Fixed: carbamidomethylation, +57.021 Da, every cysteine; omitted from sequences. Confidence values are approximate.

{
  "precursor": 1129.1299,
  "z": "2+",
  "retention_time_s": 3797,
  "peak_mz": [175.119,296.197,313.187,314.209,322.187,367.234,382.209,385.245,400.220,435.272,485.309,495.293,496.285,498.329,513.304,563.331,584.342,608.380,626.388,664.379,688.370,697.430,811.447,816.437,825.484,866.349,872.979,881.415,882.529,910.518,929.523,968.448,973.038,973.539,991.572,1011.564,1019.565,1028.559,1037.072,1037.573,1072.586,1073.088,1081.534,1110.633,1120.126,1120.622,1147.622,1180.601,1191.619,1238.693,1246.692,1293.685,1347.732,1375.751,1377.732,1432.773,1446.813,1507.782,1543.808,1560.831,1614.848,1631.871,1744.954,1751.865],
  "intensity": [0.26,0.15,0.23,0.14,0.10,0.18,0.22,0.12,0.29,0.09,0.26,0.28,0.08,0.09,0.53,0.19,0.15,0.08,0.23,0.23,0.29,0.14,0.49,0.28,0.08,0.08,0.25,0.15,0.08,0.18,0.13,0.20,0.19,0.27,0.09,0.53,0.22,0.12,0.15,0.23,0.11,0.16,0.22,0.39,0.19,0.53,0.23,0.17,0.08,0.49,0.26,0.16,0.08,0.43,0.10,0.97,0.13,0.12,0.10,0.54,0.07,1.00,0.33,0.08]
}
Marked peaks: y1 +R (175.119) | y2 +F (322.187) | y3 +L (435.272) | y5 +GA (563.331) | y6 +T (664.379) | y7 +F (811.447) | y8 +V (910.518) | y9 +T (1011.564) | y10 +V (1110.633) | y11 +Q (1238.693) | y12 +H (1375.751) | y13 +G (1432.773) | y14 +Q (1560.831) | y15 +A (1631.871) | y15^2 (816.437) | y16 +I (1744.954) | y16^2 (872.979) | y17^2 +L (929.523) | y18^2 +S (973.038) | y19^2 +Q (1037.072) | y20^2 +A (1072.586) | b3 +IAQ (313.187) | b4 +S (400.220) | b5 +L (513.304) | b6 +I (626.388) | b7 +A (697.430) | b8 +Q (825.484) | b10 +GH (1019.565) | b11 +Q (1147.622) | b12 +V (1246.692) | b13 +T (1347.732) | b14 +V (1446.813) | y14-NH3 (1543.808) | y15-NH3 (1614.848) | y19-NH3^2 (1028.559) | b4-H2O (382.209) | b5-H2O (495.293) | b6-H2O (608.380) | a5 (485.309) | a10 (991.572) | precursor-H2O^2 (1120.126) | precursor-NH3^2 (1120.622) | int SLI-H2O (296.197) | int SLI (314.209) | int SLIA (385.245) | y18^2 iso1 (973.539) | y19^2 iso1 (1037.573) | y20^2 iso1 (1073.088)
Candidate: IAQSLIAQGHQVTVFTGALFR, 99%
Mods: none
Monoisotopic mass: 2256.2379 Da
Explained intensity: 85%
Bond coverage: 19 of 20
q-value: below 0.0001
Protein match: Glycosyltransferase (GPY51_00300, A0A6L9JIB6)
Protein positions: 21-41
Organism: Photorhabdus laumondii
Observed mass: 2256.245 Da
Likely interfering peptide: SFSEDGKDVLVLSPEADFFR (2+), giving b8 (866.349) | y7 (881.415) | y8 (968.448) | y9 (1081.534) | y10 (1180.601) | y11 (1293.685) | y13 (1507.782)

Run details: Origin (species): Photorhabdus laumondii. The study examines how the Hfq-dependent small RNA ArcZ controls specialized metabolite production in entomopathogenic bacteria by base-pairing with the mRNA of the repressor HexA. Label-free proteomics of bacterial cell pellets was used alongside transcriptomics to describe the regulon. Enzyme used for proteolysis: trypsin. The instrument used was Q Exactive.